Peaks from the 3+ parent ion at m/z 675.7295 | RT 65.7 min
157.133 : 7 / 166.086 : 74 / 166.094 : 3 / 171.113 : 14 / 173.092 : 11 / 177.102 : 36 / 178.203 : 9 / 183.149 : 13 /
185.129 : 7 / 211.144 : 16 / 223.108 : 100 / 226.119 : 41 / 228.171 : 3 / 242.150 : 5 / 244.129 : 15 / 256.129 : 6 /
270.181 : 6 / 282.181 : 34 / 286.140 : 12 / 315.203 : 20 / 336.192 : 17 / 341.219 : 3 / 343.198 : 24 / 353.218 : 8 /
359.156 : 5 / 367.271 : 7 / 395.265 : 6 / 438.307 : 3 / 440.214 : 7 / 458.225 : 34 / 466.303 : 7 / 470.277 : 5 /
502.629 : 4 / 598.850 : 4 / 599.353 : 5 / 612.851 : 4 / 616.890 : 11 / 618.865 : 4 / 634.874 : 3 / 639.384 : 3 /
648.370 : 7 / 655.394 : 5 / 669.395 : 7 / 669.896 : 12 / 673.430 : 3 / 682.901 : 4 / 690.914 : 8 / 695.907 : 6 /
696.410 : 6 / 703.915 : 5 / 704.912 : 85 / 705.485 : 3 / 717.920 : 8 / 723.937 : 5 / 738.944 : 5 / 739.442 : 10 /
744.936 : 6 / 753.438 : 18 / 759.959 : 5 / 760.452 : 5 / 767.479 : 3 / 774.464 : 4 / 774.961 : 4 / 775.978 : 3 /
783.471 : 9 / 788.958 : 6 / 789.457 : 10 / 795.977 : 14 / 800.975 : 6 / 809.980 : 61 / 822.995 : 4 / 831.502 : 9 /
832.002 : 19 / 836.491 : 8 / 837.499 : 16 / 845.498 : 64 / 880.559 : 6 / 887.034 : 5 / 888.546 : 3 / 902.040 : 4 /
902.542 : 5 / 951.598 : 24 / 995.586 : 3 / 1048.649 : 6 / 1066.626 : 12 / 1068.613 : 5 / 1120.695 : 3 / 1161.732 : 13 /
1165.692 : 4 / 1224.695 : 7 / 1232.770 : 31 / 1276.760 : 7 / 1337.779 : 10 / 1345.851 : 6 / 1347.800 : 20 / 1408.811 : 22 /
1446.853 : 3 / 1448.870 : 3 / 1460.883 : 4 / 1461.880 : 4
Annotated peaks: 157.133 IA-CO internal, 166.086 y1, 171.113 AV internal, 173.092 b2, 183.149 PL-CO internal, 185.129 IA internal, 211.144 PL internal, 223.108 y2, 226.119 b3-H2O, 242.150 AIG internal, 244.129 b3, 270.181 GVI internal, 282.181 IAP internal, 286.140 AVD internal, 315.203 a4, 336.192 y3, 341.219 GVIA internal, 343.198 b4, 353.218 APLA internal, 395.265 IAPL internal, 440.214 b5-H2O, 458.225 b5, 612.851 b13^2, 669.395 b14^2, 695.907 b15-H2O^2, 696.410 b15-H2O^2 isotope, 704.912 b15^2, 753.438 b16^2, 800.975 b17-H2O^2, 809.980 b17^2, 836.491 b18-H2O^2, 845.498 b18^2, 902.040 b19^2, 902.542 b19^2 isotope, 1068.613 b11, 1224.695 b13, 1337.779 b14, 1408.811 b15
Top candidate: ATAVDPKKGTVGVIAPLAIGF - confident, 99%
Elemental formula: C94H157N23O26; Precursor error: -0.2 ppm; Bonds covered: 13 of 20; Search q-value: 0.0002

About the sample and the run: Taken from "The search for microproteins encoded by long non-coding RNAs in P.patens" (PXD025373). The sample is from Physcomitrium patens. Sample conditions: material: gametophore; extract: endogenous peptides. Was there a digestion step? No, the peptides were measured without protease treatment. Spectra were recorded on Q Exactive HF using HCD fragmentation.